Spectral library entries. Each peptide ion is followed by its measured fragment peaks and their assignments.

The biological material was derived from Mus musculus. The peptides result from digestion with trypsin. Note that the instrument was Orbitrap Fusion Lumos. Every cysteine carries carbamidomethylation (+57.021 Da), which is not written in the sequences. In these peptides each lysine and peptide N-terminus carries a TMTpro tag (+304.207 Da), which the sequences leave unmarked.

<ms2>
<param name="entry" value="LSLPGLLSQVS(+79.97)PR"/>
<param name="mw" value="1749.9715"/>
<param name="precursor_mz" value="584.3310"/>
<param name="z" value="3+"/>
<MZ>123.080 155.081 175.119 181.588 199.180 216.098 230.170 240.170 255.145 268.165 272.171 276.150 305.214 324.165 341.193 353.254 358.237 381.249 386.748 390.303 418.298 423.235 429.292 432.238 439.170 440.261 443.290 487.320 504.328 505.330 509.296 518.301 538.238 550.310 551.293 566.310 568.320 590.419 600.404 617.412 618.414 637.341 638.326 648.285 649.270 655.352 673.362 715.467 744.494 750.425 751.410 753.328 768.435 771.486 772.488 786.445 857.576 866.412 881.519 885.571 920.529 938.540 1035.592 1036.516</MZ>
<int>2 21 5 2 2 4 3 9 2 15 43 2 4 2 10 4 2 2 3 4 22 3 3 46 5 29 3 17 4 54 2 4 4 5 7 17 11 16 20 6 81 4 3 3 4 100 5 3 2 5 3 19 46 7 90 3 11 7 6 26 2 21 10 3</int>
<ann>"" "internal PG" "y(1)" "" "" "internal SQ" "" "" "y(2)-17" "internal LPG" "y(2)" "" "cleaved tag" "" "y(3)-98" "" "" "internal LPGL" "" "a(1)" "b(1)" "" "" "" "y(3)" "y(4)-98" "" "b(2)-18" "" "b(2)" "" "y(10)-98^2+" "y(4)" "" "" "" "y(5)-98" "a(3)" "b(3)-18" "" "b(3)" "" "" "y(5)-18" "y(5)-17" "y(6)-98" "" "b(4)" "a(5)" "" "" "y(6)" "y(7)-98" "" "b(5)" "" "a(6)" "y(7)" "y(8)-98" "b(6)" "" "y(9)-98" "y(10)-98" "y(9)"</ann>
</ms2>
Conf.: 99%

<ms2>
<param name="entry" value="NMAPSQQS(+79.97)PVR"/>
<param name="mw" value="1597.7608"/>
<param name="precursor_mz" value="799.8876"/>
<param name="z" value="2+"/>
<MZ>112.050 136.062 152.056 169.133 175.119 190.053 230.170 232.177 295.140 305.214 323.225 353.229 354.213 371.240 391.262 419.257 423.234 440.261 441.208 451.319 510.230 522.302 550.297 568.319 593.340 605.393 621.334 706.351 741.893 742.385 750.898 759.904 790.882 805.418 862.449 863.436 880.462 898.473 905.479 933.476 951.499 969.509 978.439 1061.534 1082.538 1100.548 1130.556 1148.562 1196.583 1253.607 1271.625 1289.634 1298.653 1310.634 1323.633 1326.644 1340.652 1343.662 1358.664 1361.672 1362.676 1370.657 1441.635 1464.753</MZ>
<int>1 1 4 1 10 3 6 1 1 3 3 1 3 22 1 9 1 3 1 1 1 4 11 2 4 2 20 1 5 6 67 28 1 2 1 3 14 3 1 5 5 2 2 2 5 2 5 1 3 1 4 1 1 1 3 20 25 100 8 7 16 6 3 1</int>
<ann>"" "" "" "" "y(1)" "" "" "" "" "cleaved tag" "" "y(3)-18" "y(3)-17" "y(3)" "a(1)" "b(1)" "" "y(4)-98" "internal PSQQ" "" "" "a(2)" "b(2)" "y(5)-98" "a(3)" "" "b(3)" "" "" "" "parent-98^2+" "" "parent-18^2+" "b(5)" "" "" "y(8)-98" "" "a(6)" "b(6)" "y(9)-98" "" "y(8)" "b(7)" "y(10)-98" "" "b(8)-98" "" "" "" "" "" "" "" "" "" "" "" "" "" "" "" "" ""</ann>
</ms2>
Conf.: 99%